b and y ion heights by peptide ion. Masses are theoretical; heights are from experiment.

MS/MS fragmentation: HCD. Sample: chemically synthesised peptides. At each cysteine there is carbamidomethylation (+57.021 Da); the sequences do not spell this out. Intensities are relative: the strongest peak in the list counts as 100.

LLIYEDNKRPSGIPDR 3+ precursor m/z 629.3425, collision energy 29
175.119 17 y1
227.175 40 b2
340.259 6 b3
387.199 2 y3
449.249 2 y8++
513.296 2 y9++
570.318 14 y10++
627.831 14 y11++
692.352 33 y12++
741.389 6 y7
773.884 100 y13++
830.426 94 y14++
856.454 3 b15++
886.968 11 y15++

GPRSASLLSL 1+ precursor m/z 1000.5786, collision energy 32
311.183 100 b3
398.215 53 b4
469.252 29 b5
556.284 24 b6
669.368 41 b7
782.452 41 b8
846.504 71 y8
869.484 88 b9
943.557 24 y9

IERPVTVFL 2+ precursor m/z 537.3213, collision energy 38
132.102 41 y1
243.134 6 b2
279.170 68 y2
298.182 7 b5++
348.706 5 b6++
398.240 2 b7++
399.235 47 b3
496.288 2 b4
595.356 16 b5
696.404 100 b6
795.472 97 b7
831.509 4 y7
942.541 20 b8
960.551 2 y8

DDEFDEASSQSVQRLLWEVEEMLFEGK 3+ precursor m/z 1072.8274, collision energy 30
147.113 11 y1
204.134 39 y2
231.061 54 b2
333.177 21 y3
360.104 100 b3
480.245 54 y4
507.172 21 b4
593.329 21 y5
622.199 14 b5
724.370 21 y6
751.242 11 b6
797.834 14 b14++
822.279 14 b7
853.412 25 y7
889.961 11 y14++
953.990 11 y15++
982.455 32 y8
1003.524 11 y16++
1047.040 14 y17++
1068.479 4 b18++
1081.523 32 y9
1111.070 4 y18++
1154.586 18 y19++
1198.102 29 y20++
1210.566 29 y10
1233.620 18 y21++
1298.142 4 y22++
1355.655 11 y23++
1396.645 36 y11

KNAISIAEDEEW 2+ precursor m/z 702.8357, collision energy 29
205.097 100 y1
243.145 6 b2
314.182 8 b3
334.140 15 y2
349.713 2 b7++
414.235 1 b8++
427.266 33 b4
463.182 2 y3
471.748 3 b9++
514.298 15 b5
536.269 2 b10++
578.209 3 y4
627.382 38 b6
698.420 20 b7
707.252 3 y5
778.289 7 y6
827.462 20 b8
891.373 1 y7
942.489 21 b9
978.405 2 y8
1071.532 28 b10
1200.574 40 b11

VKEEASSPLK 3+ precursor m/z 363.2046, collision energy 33
147.113 76 y1
179.128 28 y3++
222.644 4 y4++
228.171 14 b2
243.632 2 b4++
260.197 47 y2
266.160 7 y5++
279.150 2 b5++
357.213 7 b3
357.250 100 y3
444.282 39 y4
494.769 8 y9++
531.314 31 y5
557.293 7 b5
602.351 13 y6
644.325 2 b6
731.393 7 y7
860.436 8 y8